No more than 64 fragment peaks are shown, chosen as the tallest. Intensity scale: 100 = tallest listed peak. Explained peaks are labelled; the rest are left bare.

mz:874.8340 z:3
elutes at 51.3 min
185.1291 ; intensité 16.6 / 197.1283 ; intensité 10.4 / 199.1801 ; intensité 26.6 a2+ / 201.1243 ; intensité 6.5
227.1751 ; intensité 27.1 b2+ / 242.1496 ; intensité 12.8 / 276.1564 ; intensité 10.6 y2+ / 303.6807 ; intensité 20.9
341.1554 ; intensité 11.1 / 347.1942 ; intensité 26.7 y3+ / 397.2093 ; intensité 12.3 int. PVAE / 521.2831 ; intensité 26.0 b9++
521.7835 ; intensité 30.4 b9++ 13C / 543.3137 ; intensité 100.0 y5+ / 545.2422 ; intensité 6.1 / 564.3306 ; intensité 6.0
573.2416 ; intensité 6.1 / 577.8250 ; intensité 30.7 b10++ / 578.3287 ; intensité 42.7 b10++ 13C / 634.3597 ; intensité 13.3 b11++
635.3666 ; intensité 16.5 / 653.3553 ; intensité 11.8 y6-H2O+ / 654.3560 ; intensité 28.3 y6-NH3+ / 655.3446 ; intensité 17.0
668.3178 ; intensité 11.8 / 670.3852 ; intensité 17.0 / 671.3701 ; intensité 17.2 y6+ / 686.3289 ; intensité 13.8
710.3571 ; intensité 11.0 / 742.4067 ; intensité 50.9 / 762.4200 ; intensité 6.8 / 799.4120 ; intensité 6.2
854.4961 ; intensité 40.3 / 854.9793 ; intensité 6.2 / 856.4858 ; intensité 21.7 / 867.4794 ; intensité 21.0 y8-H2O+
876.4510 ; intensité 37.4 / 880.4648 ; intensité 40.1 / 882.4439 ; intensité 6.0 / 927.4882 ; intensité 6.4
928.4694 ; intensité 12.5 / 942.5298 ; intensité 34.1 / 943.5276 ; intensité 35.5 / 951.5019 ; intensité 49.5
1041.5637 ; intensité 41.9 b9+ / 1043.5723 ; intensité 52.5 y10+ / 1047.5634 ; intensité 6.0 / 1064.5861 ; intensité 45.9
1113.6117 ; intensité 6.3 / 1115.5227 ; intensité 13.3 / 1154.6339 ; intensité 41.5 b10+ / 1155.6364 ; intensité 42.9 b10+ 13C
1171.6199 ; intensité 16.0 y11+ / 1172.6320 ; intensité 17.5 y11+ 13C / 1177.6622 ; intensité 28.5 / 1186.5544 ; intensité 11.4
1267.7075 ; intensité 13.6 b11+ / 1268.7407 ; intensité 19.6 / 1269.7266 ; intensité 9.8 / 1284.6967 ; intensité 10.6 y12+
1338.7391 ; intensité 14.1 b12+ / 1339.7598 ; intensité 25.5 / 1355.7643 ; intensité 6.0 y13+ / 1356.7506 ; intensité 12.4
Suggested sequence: LLSVKD(+57.02)AQELIALQASLTQPVAEK 15% / LLSVKDAQE(+57.02)LIALQASLTQPVAEK 15% / LLSVK(+57.02)DAQELIALQASLTQPVAEK 5%

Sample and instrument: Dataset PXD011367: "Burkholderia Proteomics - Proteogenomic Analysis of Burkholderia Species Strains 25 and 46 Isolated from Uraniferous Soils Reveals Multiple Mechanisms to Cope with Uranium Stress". This sample is of Burkholderia sp. H5.7(2011) origin. Recorded for this sample: strain: SRS-46; genome: SAMN08567954; material: cells; treatment: uranyl nitrate; dose: 1000 µM uranium; time: 1 day; medium: 4 M medium with 0.04% yeast extract. The digestion used trypsin. The experiment used Q Exactive as its mass spectrometer.